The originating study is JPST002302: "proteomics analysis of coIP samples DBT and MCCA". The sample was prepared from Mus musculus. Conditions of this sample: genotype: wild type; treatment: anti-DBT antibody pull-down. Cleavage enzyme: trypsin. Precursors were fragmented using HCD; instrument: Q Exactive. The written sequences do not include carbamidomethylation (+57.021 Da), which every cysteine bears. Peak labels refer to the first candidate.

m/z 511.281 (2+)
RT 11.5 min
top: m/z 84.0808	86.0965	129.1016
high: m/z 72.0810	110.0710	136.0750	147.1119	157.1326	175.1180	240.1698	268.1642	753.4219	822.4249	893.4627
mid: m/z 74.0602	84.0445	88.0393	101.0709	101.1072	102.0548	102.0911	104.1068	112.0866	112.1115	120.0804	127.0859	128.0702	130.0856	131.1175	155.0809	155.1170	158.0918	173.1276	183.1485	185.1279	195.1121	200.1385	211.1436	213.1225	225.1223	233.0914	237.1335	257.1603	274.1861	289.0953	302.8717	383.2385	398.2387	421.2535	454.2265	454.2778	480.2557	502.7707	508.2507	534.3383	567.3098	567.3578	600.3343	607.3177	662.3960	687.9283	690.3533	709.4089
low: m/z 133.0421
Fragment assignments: imm. K-NH3 = 84.0808; imm. L/I = 86.0965; y7 = 893.4627; y6 = 822.4249; y1 = 175.1180; imm. V = 72.0810; imm. Q-NH3 = 84.0445; imm. F = 120.0804; imm. Q = 101.0709; prec-NH3++ = 502.7707; y5 = 662.3960; y3 = 421.2535; a1 = 101.1072; imm. R-NH3 = 112.0866; y1-NH3 = 158.0918; y4 = 534.3383; b2 = 200.1385; y2 = 274.1861; y2-NH3 = 257.1603; imm. C(cam) = 133.0421
Peptide: KACQIFVR (prob. 99%)
Modifications: only the fixed ones; Molecular formula: C45H76N14O11S; Monoisotopic mass: 1020.5539 Da; Share of listed intensity explained: 45%; Bonds covered: 7 of 7; Protein: Heterogeneous nuclear ribonucleoprotein M (Hnrnpm, Q9D0E1); Organism: Mus musculus; Observed mass: 1020.547 Da